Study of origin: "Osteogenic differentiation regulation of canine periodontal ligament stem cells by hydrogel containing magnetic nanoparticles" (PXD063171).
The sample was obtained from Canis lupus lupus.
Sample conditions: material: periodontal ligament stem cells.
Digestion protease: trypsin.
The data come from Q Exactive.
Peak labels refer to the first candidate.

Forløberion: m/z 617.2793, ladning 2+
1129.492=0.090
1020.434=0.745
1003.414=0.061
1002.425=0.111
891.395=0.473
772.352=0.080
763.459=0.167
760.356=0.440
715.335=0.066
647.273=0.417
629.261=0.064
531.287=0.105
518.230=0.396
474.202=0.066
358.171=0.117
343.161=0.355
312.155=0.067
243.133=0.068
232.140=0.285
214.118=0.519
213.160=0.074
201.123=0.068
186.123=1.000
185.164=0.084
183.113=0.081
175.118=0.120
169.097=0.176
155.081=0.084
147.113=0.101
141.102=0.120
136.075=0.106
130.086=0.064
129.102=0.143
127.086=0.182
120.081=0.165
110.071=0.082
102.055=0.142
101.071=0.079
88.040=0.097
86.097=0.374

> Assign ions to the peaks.
175.118 y1 +R; 232.140 y2 +G; 518.230 y5 +GND; 647.273 y6 +E; 760.356 y7 +L; 891.395 y8 +M; 1020.434 y9 +E; 214.118 b2 +NV; 343.161 b3 +E; 474.202 b4 +M; 1002.425 b9; 629.261 y6-18; 1003.414 y9-17; 186.123 a2; 243.133 internal-LE; 86.097 imm(L/I); 88.040 imm(D); 102.055 imm(E)

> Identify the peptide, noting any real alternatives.
- NVEMLEGNDGR | 0.99

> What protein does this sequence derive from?
hexokinase (HK1, A0A8C0PYV8), residues 774 to 784.

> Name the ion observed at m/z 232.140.
The identity of the m/z 232.140 peak is y2: the last 2 residues (GR), charge 1+.

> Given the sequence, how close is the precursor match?
Calculation gives m/z 617.2801, hence an error of -1.2 ppm.

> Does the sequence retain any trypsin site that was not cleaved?
No site was missed.